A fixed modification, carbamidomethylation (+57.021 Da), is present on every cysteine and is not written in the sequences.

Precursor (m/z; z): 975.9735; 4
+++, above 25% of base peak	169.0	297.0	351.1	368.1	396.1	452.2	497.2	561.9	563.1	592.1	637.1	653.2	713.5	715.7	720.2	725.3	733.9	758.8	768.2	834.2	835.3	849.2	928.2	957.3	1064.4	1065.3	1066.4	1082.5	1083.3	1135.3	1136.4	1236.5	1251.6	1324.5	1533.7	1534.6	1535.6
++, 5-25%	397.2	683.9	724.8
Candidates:
#1 [Gln->pyro-Glu]-QQGVTTLNKEPANTSSSTTPVATAPISTATENQENSSR (confidence 90%)
Mods: cyclisation to pyroglutamate on the N-terminus | Calculated monoisotopic mass: 3899.8621 Da | Precursor mass error: +0.7 ppm | Explained intensity: 41% | Protein match: Dihydrolipoamide acetyltransferase component of pyruvate dehydrogenase complex (Tery_1831, Q114I7) | Location: 88-125 | Organism: Trichodesmium erythraeum | Observed mass: 3899.865 Da | Stretches of unproven order: Q1-G3, T6-E10, P11-A24, P25-S27, T30-E31, E34-R38
Peak assignments: 297.0 b3, 368.1 a4, 396.1 b4, 497.2 b5, 592.1 y5, 720.2 y6, 834.2 y7, 835.3 y7+i, 1064.4 y9, 1082.5 b10, 1135.3 y10, 1136.4 y10+i, 1236.5 y11, 1533.7 y14, 1534.6 b31²⁺ or b15-H2O

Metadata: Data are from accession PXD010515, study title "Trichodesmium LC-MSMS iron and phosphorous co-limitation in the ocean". Biological source: Trichodesmium erythraeum IMS101. Sample details: strain: IMS101. The digesting enzyme was trypsin. Source instrument: Orbitrap Fusion. MS2 resolution: low (0.5 m/z tolerance).